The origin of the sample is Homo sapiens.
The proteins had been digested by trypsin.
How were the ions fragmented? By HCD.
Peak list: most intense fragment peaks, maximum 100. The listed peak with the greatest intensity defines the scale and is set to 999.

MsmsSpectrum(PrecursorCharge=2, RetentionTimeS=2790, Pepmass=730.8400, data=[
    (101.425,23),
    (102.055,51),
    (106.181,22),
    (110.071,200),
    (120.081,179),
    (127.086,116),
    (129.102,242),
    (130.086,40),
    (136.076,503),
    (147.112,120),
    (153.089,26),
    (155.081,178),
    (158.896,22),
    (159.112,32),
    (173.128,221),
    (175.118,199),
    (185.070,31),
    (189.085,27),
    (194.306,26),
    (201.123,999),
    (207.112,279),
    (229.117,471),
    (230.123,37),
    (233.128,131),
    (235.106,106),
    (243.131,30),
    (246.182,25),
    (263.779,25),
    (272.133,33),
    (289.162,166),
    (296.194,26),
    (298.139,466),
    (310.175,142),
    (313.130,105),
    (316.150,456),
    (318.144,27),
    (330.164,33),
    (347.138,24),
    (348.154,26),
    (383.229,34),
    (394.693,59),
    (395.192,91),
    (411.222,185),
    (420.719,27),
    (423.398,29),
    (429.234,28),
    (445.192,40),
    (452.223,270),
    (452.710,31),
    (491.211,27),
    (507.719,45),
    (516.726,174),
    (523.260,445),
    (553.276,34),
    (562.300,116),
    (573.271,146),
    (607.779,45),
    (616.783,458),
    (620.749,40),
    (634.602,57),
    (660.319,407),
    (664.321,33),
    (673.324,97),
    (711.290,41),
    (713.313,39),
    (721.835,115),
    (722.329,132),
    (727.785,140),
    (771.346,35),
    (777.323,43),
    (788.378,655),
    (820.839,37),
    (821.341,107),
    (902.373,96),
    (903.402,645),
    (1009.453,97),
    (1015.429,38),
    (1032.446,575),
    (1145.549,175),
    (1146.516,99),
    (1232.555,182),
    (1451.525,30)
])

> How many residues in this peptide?
Peptide length = 13 residues.

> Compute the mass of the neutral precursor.
1459.665 Da, where the mass equals 2 times (m/z − 1.00728).

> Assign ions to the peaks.
175.118 -> y1; 289.162 -> y2; 452.223 -> y3; 523.260 -> y4; 660.319 -> y5; 788.378 -> y7; 394.693 -> y7++; 903.402 -> y8; 1032.446 -> y9; 516.726 -> y9++; 573.271 -> y10++; 1232.555 -> y11; 616.783 -> y11++; 673.324 -> y12++; 229.117 -> b2; 316.150 -> b3; 429.234 -> b4; 1009.453 -> b10; 272.133 -> y2-NH3; 771.346 -> y7-NH3; 507.719 -> y9-H2O++; 607.779 -> y11-H2O++; 664.321 -> y12-H2O++; 298.139 -> b3-H2O; 411.222 -> b4-H2O; 201.123 -> a2; 721.835 -> parent-H2O++; 722.329 -> parent-NH3++; 207.112 -> int(AY-CO); 235.106 -> int(AY); 243.131 -> int(LE); 330.164 -> int(SLE); 445.192 -> int(SLEN[Deamidated]); 102.055 -> immonium E; 110.071 -> immonium H; 136.076 -> immonium Y

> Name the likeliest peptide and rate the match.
{"DLSLEN[Deamidated]GAHAYNR": "confident"}

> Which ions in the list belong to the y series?
y1, y2, y3, y4, y5, y7, y8, y9, y10, y11 and y12.

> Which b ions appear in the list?
b2, b3, b4 and b10.

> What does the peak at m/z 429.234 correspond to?
m/z 429.234 is b4: the first 4 residues (DLSL), charge 1+.

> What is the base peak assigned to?
At m/z 201.123: a2, corresponding to the first 2 residues (DL), charge 1+, minus CO.